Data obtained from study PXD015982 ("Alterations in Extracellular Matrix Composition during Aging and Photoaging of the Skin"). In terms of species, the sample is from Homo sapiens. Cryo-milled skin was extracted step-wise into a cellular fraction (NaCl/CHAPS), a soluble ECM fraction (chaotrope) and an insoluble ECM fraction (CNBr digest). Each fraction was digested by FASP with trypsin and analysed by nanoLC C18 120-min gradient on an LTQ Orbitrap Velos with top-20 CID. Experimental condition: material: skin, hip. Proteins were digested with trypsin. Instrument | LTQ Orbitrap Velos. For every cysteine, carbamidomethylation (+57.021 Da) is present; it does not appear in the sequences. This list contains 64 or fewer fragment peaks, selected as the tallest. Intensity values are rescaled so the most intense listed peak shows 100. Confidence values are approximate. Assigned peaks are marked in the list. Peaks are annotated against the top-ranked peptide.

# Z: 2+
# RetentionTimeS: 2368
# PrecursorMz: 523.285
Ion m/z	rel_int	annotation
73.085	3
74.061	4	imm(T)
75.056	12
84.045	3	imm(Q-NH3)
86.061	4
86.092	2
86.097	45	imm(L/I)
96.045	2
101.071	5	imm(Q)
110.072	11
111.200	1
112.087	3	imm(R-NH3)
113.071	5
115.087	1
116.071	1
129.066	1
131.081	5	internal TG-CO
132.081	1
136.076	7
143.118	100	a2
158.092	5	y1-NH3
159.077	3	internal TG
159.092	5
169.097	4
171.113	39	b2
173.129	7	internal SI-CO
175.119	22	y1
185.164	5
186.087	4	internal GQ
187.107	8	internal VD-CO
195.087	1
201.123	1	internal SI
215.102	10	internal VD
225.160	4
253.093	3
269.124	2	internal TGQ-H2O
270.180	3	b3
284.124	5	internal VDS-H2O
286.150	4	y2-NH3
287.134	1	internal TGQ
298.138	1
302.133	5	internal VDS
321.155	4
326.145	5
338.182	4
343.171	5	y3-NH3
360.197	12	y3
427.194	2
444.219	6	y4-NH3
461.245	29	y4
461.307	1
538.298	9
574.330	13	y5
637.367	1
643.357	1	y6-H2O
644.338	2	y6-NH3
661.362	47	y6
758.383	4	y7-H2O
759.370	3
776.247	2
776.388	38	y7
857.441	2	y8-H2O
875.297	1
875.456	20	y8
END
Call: GIVDSITGQR (prob. 99%)
Formula: C43H76N14O16 | Calculated monoisotopic mass: 1044.5564 Da | Intensity explained: 81% | Bonds covered: 7 of 9 | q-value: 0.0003 | From protein: Desmoplakin (DSP, P15924) | Species: Homo sapiens